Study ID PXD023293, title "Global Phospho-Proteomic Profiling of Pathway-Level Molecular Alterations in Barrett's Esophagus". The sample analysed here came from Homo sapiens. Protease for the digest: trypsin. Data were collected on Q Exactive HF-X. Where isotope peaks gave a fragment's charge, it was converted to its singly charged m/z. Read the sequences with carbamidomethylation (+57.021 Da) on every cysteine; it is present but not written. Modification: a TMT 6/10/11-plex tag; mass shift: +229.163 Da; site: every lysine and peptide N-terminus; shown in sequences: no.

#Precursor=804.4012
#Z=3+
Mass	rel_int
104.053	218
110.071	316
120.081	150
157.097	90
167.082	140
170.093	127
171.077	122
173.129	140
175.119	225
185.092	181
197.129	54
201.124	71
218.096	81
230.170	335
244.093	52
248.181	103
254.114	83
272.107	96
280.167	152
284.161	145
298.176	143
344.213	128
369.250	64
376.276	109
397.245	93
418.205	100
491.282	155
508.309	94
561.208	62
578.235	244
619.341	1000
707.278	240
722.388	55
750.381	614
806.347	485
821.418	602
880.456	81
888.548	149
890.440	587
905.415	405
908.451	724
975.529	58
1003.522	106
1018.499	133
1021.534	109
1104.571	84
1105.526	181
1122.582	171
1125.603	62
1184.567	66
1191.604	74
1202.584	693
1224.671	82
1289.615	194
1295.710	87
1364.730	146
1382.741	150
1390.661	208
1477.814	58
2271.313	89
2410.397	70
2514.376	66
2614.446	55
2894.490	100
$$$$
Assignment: NFQMASITSPSLVVECGGER
Confidence: confident, 99%
Monoisotopic mass: 2410.1824 Da | Protein match: Myoferlin (MYOF, Q9NZM1) | Protein positions: 1318-1337
Ion assignments: 175.119 is y1+ +R, 418.205 is y4+ +GGE, 578.235 is y5+ +C, 707.278 is y6+ +E, 806.347 is y7+ +V, 905.415 is y8+ +V, 1018.499 is y9+ +L, 1105.526 is y10+ +S, 1202.584 is y11+ +P, 1289.615 is y12+ +S, 1390.661 is y13+ +T, 344.213 is b1+ +N, 491.282 is b2+ +F, 619.341 is b3+ +Q, 750.381 is b4+ +M, 821.418 is b5+ +A, 908.451 is b6+ +S, 1021.534 is b7+ +I, 1122.582 is b8+ +T, 561.208 is y5-NH3+, 1184.567 is y11-H2O+, 890.440 is b6-H2O+, 1003.522 is b7-H2O+, 1104.571 is b8-H2O+, 1191.604 is b9-H2O+, 722.388 is a4+, 880.456 is a6+, 157.097 is SP-CO internal, 167.082 is SP-H2O internal, 173.129 is SI-CO internal, 185.092 is SP internal, 201.124 is SI internal, 244.093 is GGE internal, 280.167 is PSL-H2O internal, 298.176 is PSL internal, 397.245 is PSLV internal, 104.053 is imm M, 120.081 is imm F, 230.170 is intact tag